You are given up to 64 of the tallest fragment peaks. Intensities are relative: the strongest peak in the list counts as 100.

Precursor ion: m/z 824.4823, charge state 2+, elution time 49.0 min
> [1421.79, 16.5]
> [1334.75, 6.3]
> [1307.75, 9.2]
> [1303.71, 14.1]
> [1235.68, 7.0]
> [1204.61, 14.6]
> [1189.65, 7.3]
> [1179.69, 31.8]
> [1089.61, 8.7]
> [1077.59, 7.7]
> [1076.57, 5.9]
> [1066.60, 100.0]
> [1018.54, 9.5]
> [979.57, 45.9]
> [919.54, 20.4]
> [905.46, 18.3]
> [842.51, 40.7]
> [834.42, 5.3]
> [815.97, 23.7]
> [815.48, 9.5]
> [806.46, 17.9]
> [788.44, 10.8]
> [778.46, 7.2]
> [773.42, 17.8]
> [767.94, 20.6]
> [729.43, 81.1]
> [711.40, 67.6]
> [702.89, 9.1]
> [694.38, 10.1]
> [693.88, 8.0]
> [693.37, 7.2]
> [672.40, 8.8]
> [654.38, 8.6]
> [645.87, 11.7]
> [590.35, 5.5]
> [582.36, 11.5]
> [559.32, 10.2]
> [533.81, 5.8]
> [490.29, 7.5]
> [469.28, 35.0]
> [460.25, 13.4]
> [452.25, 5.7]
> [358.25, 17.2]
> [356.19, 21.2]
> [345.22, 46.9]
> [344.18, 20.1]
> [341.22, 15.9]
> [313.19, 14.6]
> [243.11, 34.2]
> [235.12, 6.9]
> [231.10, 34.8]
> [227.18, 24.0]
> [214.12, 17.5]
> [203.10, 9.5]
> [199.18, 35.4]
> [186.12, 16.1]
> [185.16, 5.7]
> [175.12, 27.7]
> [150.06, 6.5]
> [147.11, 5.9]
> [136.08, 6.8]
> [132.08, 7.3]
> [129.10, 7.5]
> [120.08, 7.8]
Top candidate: IINQLSHLGLVDAVR (almost certain, 99%)
Modifications: none | Formula: C73H126N22O21 | Mass error: +2.0 ppm | Intensity explained: 72% | Bonds covered: 13 of 14 | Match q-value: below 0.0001 | Taxon: Photorhabdus laumondii | Stretches of unproven order: A13-V14
Annotated peaks:
> [1421.79, 16.5] y13
> [1334.75, 6.3] ?
> [1307.75, 9.2] y12
> [1303.71, 14.1] ?
> [1235.68, 7.0] ?
> [1204.61, 14.6] ?
> [1189.65, 7.3] ?
> [1179.69, 31.8] y11
> [1089.61, 8.7] ?
> [1077.59, 7.7] ?
> [1076.57, 5.9] ?
> [1066.60, 100.0] y10
> [1018.54, 9.5] ?
> [979.57, 45.9] y9
> [919.54, 20.4] b8
> [905.46, 18.3] ?
> [842.51, 40.7] y8
> [834.42, 5.3] ?
> [815.97, 23.7] precursor-NH3++
> [815.48, 9.5] precursor-H2O++
> [806.46, 17.9] b7
> [788.44, 10.8] b7-H2O
> [778.46, 7.2] a7
> [773.42, 17.8] ?
> [767.94, 20.6] y14++
> [729.43, 81.1] y7
> [711.40, 67.6] y13++
> [702.89, 9.1] y13-NH3++
> [694.38, 10.1] ?
> [693.88, 8.0] ?
> [693.37, 7.2] ?
> [672.40, 8.8] y6
> [654.38, 8.6] y12++
> [645.87, 11.7] y12-NH3++
> [590.35, 5.5] y11++
> [582.36, 11.5] b5
> [559.32, 10.2] y5
> [533.81, 5.8] y10++
> [490.29, 7.5] y9++
> [469.28, 35.0] b4
> [460.25, 13.4] y4
> [452.25, 5.7] b4-NH3
> [358.25, 17.2] ?
> [356.19, 21.2] int. INQ
> [345.22, 46.9] y3
> [344.18, 20.1] ?
> [341.22, 15.9] b3
> [313.19, 14.6] ?
> [243.11, 34.2] int. NQ
> [235.12, 6.9] ?
> [231.10, 34.8] ?
> [227.18, 24.0] b2
> [214.12, 17.5] ?
> [203.10, 9.5] ?
> [199.18, 35.4] a2
> [186.12, 16.1] ?
> [185.16, 5.7] ?
> [175.12, 27.7] y1
> [150.06, 6.5] ?
> [147.11, 5.9] ?
> [136.08, 6.8] ?
> [132.08, 7.3] ?
> [129.10, 7.5] ?
> [120.08, 7.8] ?

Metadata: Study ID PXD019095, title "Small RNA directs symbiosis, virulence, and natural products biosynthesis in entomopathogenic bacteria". Sample source (organism): Photorhabdus laumondii. Digestion: trypsin. Analysis was carried out on Q Exactive.